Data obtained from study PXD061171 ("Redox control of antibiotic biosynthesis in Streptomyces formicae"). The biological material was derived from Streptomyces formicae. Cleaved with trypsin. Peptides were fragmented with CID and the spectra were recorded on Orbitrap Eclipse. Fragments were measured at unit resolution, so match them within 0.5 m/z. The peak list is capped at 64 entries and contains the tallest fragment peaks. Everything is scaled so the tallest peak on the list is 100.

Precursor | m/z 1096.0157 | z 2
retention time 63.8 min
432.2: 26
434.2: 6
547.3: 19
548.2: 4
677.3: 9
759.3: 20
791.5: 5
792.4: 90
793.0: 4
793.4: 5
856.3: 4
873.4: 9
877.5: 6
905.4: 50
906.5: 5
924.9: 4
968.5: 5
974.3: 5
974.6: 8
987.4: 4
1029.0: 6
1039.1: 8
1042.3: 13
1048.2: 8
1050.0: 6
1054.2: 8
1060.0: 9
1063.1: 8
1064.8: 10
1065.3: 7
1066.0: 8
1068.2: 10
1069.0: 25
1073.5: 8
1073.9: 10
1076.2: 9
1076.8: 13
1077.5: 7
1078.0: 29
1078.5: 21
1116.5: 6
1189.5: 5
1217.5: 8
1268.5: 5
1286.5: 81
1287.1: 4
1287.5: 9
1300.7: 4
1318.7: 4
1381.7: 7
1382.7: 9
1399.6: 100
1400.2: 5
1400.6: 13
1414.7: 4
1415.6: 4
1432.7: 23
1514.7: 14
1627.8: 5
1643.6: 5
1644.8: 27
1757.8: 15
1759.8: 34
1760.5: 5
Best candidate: [+304.2071]-ENEDLPNTTNPDDWAR - 99%
PTMs: a TMTpro tag on the N-terminus
Calculated mass: 2190.0150 Da
Error: +0.8 ppm
Cleavages seen: 12 of 15
Source protein: AAA ATPase forming ring-shaped complexes (arc, A0A291Q4L0)
Protein positions: 535-550
Protein's organism: Streptomyces formicae
Stretches of unproven order: P11-D12, W14-R16
Matched peaks:
432.2: 26 y3
434.2: 6 b1
547.3: 19 y4
548.2: 4 b2
677.3: 9 b3
759.3: 20 y6
791.5: 5 unassigned
792.4: 90 b4
793.0: 4 unassigned
793.4: 5 unassigned
856.3: 4 y7-NH3
873.4: 9 y7
877.5: 6 a5
905.4: 50 b5
906.5: 5 b5 13C
924.9: 4 unassigned
968.5: 5 unassigned
974.3: 5 y8
974.6: 8 unassigned
987.4: 4 unassigned
1029.0: 6 unassigned
1039.1: 8 unassigned
1042.3: 13 unassigned
1048.2: 8 unassigned
1050.0: 6 unassigned
1054.2: 8 unassigned
1060.0: 9 unassigned
1063.1: 8 unassigned
1064.8: 10 unassigned
1065.3: 7 unassigned
1066.0: 8 unassigned
1068.2: 10 unassigned
1069.0: 25 unassigned
1073.5: 8 unassigned
1073.9: 10 unassigned
1076.2: 9 unassigned
1076.8: 13 unassigned
1077.5: 7 unassigned
1078.0: 29 unassigned
1078.5: 21 unassigned
1116.5: 6 b7
1189.5: 5 y10
1217.5: 8 b8
1268.5: 5 y11-H2O
1286.5: 81 y11
1287.1: 4 unassigned
1287.5: 9 unassigned
1300.7: 4 b9-H2O
1318.7: 4 b9
1381.7: 7 y12-H2O
1382.7: 9 y12-NH3
1399.6: 100 y12
1400.2: 5 unassigned
1400.6: 13 unassigned
1414.7: 4 b10-H2O
1415.6: 4 unassigned
1432.7: 23 b10
1514.7: 14 y13
1627.8: 5 b12-NH3
1643.6: 5 y14
1644.8: 27 b12
1757.8: 15 y15
1759.8: 34 b13
1760.5: 5 unassigned